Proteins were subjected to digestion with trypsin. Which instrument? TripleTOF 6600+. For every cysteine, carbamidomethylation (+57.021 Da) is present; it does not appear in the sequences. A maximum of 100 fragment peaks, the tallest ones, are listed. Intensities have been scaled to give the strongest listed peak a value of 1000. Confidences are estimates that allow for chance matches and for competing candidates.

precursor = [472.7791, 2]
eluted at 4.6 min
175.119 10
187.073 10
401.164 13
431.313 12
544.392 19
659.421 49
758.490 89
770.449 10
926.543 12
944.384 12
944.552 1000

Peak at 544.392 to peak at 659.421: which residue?
It works out to 115.029, which fits aspartate (D) (residue mass 115.027).

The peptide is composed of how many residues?
It contains 8 residues.

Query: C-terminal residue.
Arginine, i.e. R.

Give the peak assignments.
175.119 y1, 431.313 y3, 544.392 y4, 659.421 y5, 758.490 y6, 187.073 b2, 401.164 b4, 770.449 b7, 944.552 precursor

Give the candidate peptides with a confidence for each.
1. ADVDLKKR, 0.99

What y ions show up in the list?
y1, y3, y4, y5 and y6.